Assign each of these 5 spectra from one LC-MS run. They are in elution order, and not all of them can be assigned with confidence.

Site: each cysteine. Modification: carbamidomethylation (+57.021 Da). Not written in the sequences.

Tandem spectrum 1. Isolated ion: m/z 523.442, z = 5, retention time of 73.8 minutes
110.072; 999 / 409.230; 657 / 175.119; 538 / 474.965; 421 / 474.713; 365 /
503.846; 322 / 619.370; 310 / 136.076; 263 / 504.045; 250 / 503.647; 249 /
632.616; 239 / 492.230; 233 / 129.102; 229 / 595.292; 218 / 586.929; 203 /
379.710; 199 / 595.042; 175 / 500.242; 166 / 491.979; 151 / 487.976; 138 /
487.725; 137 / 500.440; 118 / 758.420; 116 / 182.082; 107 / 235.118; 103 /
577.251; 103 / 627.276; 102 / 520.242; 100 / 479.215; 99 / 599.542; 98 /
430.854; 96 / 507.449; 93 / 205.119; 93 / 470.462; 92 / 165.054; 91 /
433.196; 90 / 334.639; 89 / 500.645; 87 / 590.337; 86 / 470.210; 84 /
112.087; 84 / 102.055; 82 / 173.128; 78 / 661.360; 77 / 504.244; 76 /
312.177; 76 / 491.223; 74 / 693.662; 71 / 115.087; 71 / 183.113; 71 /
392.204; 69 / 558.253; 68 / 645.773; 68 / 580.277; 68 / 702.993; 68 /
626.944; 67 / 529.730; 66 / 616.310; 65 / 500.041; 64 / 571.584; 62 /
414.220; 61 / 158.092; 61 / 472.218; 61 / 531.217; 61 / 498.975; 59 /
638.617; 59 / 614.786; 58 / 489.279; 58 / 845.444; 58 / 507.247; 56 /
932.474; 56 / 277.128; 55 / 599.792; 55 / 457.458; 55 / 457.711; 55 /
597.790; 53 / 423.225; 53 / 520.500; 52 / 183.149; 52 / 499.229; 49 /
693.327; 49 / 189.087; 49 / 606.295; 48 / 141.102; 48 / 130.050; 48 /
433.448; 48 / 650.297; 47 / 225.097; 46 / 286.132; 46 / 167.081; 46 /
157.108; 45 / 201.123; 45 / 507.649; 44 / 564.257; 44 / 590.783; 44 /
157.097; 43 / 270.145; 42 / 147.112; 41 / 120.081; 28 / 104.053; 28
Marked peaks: y1+ (175.12) | y2+ (312.18) | y3+ (409.23) | y3++ (205.12) | y5+ (619.37) | b2+ (225.10) | b5++ (277.13) | b6++ (334.64) | b11++ (645.77) | b11+++ (430.85) | b14+++ (558.25) | b15+++ (577.25) | y1-H2O+ (157.11) | y1-NH3+ (158.09) | y3-NH3+ (392.20) | precursor-H3PO4^5 (503.65) | immonium E (102.06) | immonium H (110.07) | immonium R-NH3 (112.09) | immonium Y (136.08) | precursor-H3PO4^5 isotope (503.85) | precursor-H3PO4^5 2nd isotope (504.05) | precursor-H3PO4^5 3rd isotope (504.24)
Rank 1: HSGRDDTSRYDERPGPS[Phospho]PLPHR picked at isotope +1 (0.65); alternatively HSGRDDTSRY[Phospho]DERPGPSPLPHR picked at isotope +1 (0.10); alternatively HSGRDDTS[Phospho]RYDERPGPSPLPHR picked at isotope +1 (0.05); alternatively none of these (0.20)

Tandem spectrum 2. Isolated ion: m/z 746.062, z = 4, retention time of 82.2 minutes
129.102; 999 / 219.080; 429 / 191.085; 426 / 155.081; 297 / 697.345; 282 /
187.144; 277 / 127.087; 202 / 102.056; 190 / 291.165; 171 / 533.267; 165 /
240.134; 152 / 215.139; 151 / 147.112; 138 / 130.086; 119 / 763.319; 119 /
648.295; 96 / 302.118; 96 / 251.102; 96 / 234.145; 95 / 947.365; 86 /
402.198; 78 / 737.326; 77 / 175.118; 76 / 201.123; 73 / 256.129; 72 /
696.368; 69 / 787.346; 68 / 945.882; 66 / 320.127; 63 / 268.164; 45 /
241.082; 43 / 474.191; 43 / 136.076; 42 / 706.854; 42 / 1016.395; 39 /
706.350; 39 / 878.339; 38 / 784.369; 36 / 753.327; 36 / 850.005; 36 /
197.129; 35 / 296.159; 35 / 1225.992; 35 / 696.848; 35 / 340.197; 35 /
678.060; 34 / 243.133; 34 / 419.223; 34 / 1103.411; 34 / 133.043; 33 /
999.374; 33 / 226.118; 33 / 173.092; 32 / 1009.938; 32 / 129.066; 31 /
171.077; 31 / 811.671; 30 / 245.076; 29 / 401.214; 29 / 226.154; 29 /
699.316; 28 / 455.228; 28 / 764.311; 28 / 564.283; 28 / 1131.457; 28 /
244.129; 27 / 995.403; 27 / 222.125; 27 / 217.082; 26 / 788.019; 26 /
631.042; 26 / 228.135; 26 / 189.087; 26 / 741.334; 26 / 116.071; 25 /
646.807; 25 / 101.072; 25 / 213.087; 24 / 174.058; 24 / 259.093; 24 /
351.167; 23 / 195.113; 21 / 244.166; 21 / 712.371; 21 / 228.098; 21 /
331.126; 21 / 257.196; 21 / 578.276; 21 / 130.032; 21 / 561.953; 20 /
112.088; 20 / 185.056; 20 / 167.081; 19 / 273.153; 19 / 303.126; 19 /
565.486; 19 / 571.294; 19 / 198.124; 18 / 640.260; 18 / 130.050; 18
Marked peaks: y1+ (147.11) | y2+ (234.15) | y3+ (291.17) | y4+ (419.22) | y5+ (533.27) | y6+ (648.30) | y7+ (763.32) | y8+ (878.34) | y23+++ (850.01) | b2+ (219.08) | b3+ (320.13) | y1-H2O+ (129.10) | y1-NH3+ (130.09) | y3-H2O+ (273.15) | y4-H2O+ (401.21) | y4-NH3+ (402.20) | y9-H3PO4+ (947.37) | y9-H3PO4++ (474.19) | y17-H3PO4++ (945.88) | y18-H3PO4++ (1009.94) | b2-CH4SO+ (155.08) | b3-CH4SO+ (256.13) | b3-H2O+ (302.12) | a2+ (191.09) | internal-SGGE (331.13) | internal-KPN (340.20) | internal-PNKDLE (697.35) | immonium Q (101.07) | immonium E (102.06) | immonium C(cam) (133.04)
Rank 1: M[Oxidation]ATLTSGGEKPNKDLESCS[Phospho]DDDNQGSK picked at isotope +1 (0.75); alternatively M[Oxidation]ATLTSGGEKPNKDLES[Phospho]CSDDDNQGSK picked at isotope +1 (0.25)

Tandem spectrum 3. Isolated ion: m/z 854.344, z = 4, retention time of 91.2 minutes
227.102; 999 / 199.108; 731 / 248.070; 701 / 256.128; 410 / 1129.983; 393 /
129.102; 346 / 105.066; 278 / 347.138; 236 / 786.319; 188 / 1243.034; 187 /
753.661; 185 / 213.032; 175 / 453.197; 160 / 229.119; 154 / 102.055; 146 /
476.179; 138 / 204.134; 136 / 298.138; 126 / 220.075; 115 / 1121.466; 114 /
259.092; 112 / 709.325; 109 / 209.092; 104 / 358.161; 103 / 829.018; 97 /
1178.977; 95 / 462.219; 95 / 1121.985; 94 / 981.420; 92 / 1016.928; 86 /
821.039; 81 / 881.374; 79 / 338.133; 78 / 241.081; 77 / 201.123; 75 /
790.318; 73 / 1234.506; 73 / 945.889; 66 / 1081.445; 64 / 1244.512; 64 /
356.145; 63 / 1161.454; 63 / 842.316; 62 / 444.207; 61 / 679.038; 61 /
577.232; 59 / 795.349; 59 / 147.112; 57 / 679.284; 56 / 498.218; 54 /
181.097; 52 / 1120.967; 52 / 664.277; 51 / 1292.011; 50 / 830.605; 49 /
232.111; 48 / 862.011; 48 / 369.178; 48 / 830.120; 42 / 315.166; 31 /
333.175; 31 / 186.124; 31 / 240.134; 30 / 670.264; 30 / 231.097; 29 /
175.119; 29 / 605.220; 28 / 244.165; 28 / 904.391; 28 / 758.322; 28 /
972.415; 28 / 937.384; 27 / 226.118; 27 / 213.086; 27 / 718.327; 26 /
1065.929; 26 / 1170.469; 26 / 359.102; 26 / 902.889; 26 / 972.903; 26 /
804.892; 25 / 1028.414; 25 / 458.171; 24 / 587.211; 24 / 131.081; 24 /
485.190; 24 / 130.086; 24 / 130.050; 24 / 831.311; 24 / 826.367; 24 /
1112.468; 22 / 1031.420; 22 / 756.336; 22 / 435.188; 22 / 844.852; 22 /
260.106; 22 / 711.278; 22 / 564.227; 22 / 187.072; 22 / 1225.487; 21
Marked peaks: y1+ (147.11) | y2+ (204.13) | y3+ (333.18) | y4+ (462.22) | y6+ (664.28) | y14++ (758.32) | y21++ (1065.93) | y23++ (1178.98) | y23+++ (786.32) | y25++ (1292.01) | b2+ (248.07) | b3+ (347.14) | b4+ (476.18) | b5+ (605.22) | b7+ (831.31) | y1-H2O+ (129.10) | y1-NH3+ (130.09) | y2-H2O+ (186.12) | y3-H2O+ (315.17) | y4-H2O+ (444.21) | y8-H3PO4+ (790.32) | y12-H3PO4+ (1161.45) | y14-H3PO4++ (709.33) | y16-H3PO4++ (795.35) | y18-H3PO4++ (881.37) | y19-H3PO4++ (945.89) | y20-H3PO4++ (981.42) | y21-H3PO4++ (1016.93) | y22-H3PO4++ (1081.45) | y23-H3PO4++ (1129.98) | y23-NH3++ (1170.47) | y25-H3PO4++ (1243.03) | b4-H2O+ (458.17) | b5-H2O+ (587.21) | a2+ (220.08) | internal-PEA (298.14) | internal-EEP-H2O (338.13) | internal-EEP (356.15) | internal-VEE (358.16) | internal-PEAA (369.18) | internal-EPEP (453.20) | internal-EEPE (485.19) | internal-PEAAE (498.22) | immonium E (102.06)
Rank 1: SCVEEPEPEPEAAEGDGDKKGNAEGS[Phospho]SDEEGK picked at isotope +1 (0.95)
Elemental formula: C132H206N37O65PS
Matched intensity: 48%

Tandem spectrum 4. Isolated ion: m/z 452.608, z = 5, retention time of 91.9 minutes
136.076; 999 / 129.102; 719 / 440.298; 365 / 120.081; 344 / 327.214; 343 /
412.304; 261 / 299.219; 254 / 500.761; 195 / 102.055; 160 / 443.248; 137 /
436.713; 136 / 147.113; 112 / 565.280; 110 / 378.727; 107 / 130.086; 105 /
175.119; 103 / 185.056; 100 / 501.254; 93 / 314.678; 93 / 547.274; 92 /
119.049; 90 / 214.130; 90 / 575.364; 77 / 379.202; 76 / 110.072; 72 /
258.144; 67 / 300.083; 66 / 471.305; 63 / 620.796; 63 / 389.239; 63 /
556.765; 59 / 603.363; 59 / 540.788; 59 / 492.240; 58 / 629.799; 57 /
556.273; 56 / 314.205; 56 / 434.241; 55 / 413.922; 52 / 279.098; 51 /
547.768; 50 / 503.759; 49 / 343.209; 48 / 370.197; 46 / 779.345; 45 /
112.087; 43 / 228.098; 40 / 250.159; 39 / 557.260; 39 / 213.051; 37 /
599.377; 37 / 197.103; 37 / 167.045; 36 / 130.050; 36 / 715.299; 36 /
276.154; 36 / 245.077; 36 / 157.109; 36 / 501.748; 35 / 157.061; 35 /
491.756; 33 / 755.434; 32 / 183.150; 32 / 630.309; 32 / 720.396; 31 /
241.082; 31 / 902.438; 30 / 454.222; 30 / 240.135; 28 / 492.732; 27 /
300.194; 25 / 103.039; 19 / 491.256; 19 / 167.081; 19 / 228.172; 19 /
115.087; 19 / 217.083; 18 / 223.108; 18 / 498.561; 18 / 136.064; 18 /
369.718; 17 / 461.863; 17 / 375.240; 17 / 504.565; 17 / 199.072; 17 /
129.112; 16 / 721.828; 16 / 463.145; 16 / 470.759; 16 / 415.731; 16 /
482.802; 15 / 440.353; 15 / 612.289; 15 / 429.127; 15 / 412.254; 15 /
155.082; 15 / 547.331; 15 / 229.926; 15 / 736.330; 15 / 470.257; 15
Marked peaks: y1+ (147.11) | y4+ (471.31) | y5++ (314.21) | y6++ (378.73) | y7++ (443.25) | y8++ (500.76) | y9++ (565.28) | y10++ (629.80) | b2+ (214.13) | b3+ (327.21) | b4+ (440.30) | b5+ (603.36) | y1-H2O+ (129.10) | y1-NH3+ (130.09) | y6-H2O++ (369.72) | y7-H2O++ (434.24) | y8-H2O++ (491.76) | y9-H2O++ (556.27) | y9-NH3++ (556.77) | y10-H2O++ (620.80) | y12-H3PO4++ (721.83) | y13-H3PO4++ (779.35) | b2-NH3+ (197.10) | b8-H3PO4+ (902.44) | a1+ (129.11) | a3+ (299.22) | a4+ (412.30) | a5+ (575.36) | internal-DE-CO (217.08) | internal-DE (245.08) | internal-YD (279.10) | immonium E (102.06) | immonium R-NH3 (112.09) | immonium Y (136.08)
Rank 1: RGLLYDS[Phospho]DEEDEERPARK picked at isotope +1 (0.99)
Elemental formula: C90H145N28O38P
Matched intensity: 63%

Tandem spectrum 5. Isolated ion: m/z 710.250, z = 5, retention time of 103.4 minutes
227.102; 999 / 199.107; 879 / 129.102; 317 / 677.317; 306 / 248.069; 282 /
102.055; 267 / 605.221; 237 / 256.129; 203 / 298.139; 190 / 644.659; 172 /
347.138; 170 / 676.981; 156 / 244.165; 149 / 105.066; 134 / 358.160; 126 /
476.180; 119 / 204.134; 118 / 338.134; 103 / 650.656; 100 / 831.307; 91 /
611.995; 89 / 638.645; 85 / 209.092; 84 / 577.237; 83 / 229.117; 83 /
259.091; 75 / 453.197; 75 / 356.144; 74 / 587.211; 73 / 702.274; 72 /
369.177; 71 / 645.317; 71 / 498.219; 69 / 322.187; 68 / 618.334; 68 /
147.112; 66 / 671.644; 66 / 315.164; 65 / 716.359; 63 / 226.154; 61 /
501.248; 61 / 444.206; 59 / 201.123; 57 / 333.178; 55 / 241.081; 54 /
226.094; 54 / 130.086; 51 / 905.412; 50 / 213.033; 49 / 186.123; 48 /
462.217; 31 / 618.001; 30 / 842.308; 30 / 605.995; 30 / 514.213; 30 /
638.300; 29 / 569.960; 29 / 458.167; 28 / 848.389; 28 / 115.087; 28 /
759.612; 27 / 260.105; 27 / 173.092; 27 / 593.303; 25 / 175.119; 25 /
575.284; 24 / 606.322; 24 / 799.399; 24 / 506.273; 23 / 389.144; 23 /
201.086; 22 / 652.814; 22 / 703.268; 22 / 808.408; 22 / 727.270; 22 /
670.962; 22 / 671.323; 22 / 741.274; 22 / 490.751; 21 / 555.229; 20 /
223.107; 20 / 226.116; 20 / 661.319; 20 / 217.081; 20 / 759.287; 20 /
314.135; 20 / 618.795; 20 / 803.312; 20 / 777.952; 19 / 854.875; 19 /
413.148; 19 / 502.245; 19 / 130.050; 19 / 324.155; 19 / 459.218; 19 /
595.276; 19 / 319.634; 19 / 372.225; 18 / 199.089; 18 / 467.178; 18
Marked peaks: no ion series assigned
Rank 1: unassigned

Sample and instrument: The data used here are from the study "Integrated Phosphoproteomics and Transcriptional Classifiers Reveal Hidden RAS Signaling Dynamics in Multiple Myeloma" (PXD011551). Sample: Homo sapiens. The protein sample was treated with trypsin for digestion. How were the spectra acquired? On Q Exactive Plus, using HCD.